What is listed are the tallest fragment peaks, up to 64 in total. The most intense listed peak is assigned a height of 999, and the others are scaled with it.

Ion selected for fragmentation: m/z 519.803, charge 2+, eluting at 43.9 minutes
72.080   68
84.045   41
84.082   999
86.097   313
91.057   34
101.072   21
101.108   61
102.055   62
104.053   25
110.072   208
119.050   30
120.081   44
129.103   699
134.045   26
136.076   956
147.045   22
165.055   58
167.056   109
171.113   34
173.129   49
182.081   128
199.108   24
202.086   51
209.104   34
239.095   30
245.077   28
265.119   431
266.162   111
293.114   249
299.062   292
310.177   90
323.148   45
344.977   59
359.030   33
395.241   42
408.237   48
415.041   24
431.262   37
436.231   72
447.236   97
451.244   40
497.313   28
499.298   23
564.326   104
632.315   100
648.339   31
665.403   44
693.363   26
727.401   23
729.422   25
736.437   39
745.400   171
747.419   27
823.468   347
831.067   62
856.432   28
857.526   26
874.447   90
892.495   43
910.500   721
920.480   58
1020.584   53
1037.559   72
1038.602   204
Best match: KSSATRLLY
Probability: 0.99
Modifications: none
Theoretical neutral mass: 1037.5869 Da
Matched intensity: 49%
Bond coverage: 5 of 8
From protein: Putative ATP-dependent RNA helicase DHX57 (DHX57, Q6P158)
Location: 635-643
Residues whose order the peaks leave open: T5-L8
Labelled peaks: K-NH3 immonium 84.082; L/I immonium 86.097; a_1 101.108; Y immonium 136.076; y_1 182.081; b_2-NH3 199.108; y_8-NH3²⁺ 447.236; y_5 665.403; y_6 736.437; y_7 823.468; b_8 857.526; y_8-H2O 892.495; y_8 910.500; precursor 1038.602

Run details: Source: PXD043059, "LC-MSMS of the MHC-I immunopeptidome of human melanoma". Material from Homo sapiens was analysed. The samples were not digested with a protease. Mass spectrometer used: orbitrap.